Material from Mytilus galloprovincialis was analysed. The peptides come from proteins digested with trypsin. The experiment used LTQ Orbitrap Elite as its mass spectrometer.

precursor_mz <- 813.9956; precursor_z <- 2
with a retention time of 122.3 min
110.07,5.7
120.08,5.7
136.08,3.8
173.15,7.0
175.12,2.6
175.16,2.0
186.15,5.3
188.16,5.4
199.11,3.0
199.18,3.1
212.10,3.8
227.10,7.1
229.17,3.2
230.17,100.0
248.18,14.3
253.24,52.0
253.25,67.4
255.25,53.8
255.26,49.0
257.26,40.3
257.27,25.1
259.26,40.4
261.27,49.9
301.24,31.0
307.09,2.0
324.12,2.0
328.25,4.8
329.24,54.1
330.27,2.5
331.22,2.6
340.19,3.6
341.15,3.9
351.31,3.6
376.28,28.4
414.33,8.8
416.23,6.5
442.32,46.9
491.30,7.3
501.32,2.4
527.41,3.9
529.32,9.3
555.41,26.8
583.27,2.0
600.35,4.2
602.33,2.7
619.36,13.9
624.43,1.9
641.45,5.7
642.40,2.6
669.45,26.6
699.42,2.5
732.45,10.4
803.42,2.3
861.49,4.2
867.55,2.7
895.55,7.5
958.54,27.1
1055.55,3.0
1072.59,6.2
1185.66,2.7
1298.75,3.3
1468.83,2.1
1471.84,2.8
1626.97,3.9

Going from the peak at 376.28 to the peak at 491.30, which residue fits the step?
Between the peaks lies a gap of 115.02, matching aspartate (D), for which the residue mass is 115.03.

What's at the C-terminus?
Lysine, i.e. K.

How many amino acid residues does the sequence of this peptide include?
Peptide length = 10 residues.

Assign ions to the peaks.
- 230.17: intact tag
- 329.24: b1
- 442.32: b2
- 301.24: a1
- 376.28: y1
- 958.54: y6
- 555.41: b3
- 669.45: b4
- 619.36: y3
- 732.45: y4
- 414.33: a2
- 895.55: b6
- 491.30: y2
- 1072.59: y7
- 641.45: a4
- 861.49: y5
- 341.15: int. NPE
- 527.41: a3
- 340.19: int. PEI
- 1298.75: y9
- 1055.55: y7-NH3
- 867.55: a6
- 1185.66: y8
- 602.33: y3-NH3
- 583.27: int. PEIQD

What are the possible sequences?
[+229.1629]-VLLNPEIQDK[+229.1629]
How sure: 0.99
Other contenders: none

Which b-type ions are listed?
b1, b2, b3, b4 and b6.

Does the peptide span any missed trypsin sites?
None.